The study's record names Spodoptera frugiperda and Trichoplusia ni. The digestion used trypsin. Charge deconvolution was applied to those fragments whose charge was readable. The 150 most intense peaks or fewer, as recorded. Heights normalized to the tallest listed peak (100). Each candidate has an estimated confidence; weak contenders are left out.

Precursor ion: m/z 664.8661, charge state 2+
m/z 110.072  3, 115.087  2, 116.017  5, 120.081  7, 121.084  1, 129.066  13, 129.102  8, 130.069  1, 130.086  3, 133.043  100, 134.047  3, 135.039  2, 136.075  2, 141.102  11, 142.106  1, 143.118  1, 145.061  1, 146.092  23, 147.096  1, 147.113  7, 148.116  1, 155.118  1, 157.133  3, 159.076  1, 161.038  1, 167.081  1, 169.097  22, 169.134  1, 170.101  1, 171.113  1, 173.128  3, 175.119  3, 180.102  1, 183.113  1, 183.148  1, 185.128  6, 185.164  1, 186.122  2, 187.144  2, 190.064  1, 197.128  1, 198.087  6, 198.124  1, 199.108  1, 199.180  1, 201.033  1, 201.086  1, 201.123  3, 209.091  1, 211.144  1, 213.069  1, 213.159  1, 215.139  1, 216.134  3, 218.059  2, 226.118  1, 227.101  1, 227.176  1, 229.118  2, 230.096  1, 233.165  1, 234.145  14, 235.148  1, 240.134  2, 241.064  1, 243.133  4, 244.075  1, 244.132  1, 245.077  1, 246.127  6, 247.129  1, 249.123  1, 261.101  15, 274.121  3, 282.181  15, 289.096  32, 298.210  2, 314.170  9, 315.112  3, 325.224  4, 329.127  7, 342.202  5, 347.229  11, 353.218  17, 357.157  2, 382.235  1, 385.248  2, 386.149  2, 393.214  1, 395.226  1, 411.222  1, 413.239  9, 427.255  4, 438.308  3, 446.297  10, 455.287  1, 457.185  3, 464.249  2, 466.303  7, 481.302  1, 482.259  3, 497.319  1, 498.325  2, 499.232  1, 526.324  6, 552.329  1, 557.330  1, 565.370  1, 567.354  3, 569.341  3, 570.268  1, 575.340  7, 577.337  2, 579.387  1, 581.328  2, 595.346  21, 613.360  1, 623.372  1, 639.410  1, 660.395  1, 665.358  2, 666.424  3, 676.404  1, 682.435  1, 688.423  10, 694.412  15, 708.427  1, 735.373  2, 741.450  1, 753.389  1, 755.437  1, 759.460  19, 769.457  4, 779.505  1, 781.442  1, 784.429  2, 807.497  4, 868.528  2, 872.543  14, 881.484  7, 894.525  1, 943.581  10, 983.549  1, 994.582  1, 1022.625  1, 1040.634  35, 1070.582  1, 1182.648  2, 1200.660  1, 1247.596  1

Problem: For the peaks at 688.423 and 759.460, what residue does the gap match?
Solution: Spacing 71.037 -> alanine (A), residue mass 71.037.

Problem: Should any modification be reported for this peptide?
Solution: Yes, the peptide bears carbamidomethylation on C3.

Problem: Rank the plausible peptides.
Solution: AGC[+57.0215]PALALEVLSK
Est. probability: 0.99
Also possible: none close

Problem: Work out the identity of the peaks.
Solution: 133.043 [imm C(cam)], 1040.634 [y10+], 289.096 [b3+], 595.346 [PALALE internal], 759.460 [y7+], 353.218 [PALA internal], 261.101 [a3+], 282.181 [PAL internal], 872.543 [y8+], 234.145 [y2+], 129.066 [b2+], 347.229 [y3+], 688.423 [y6+], 446.297 [y4+], 943.581 [y9+], 314.170 [ALE internal], 413.239 [ALEV internal], 129.102 [y1-H2O+], 575.340 [y5+], 466.303 [PALAL internal], 329.127 [C[+57.0215]PA internal], 147.113 [y1+], 342.202 [LEV internal], 427.255 [LALE internal], 134.047 [imm C(cam) 13C], 130.086 [y1-NH3+], 216.134 [y2-H2O+], 457.185 [b5+], 315.112 [GC[+57.0215]P internal], 298.210 [LAL internal], 1182.648 [y11-H2O+], 386.149 [b4+], 570.268 [b6+], 235.148 [y2+ 13C], 557.330 [y5-H2O+], 1022.625 [y10-H2O+], 455.287 [LEVL internal], 1200.660 [y11+], 741.450 [y7-H2O+], 130.069 [b2+ 13C], 148.116 [y1+ 13C]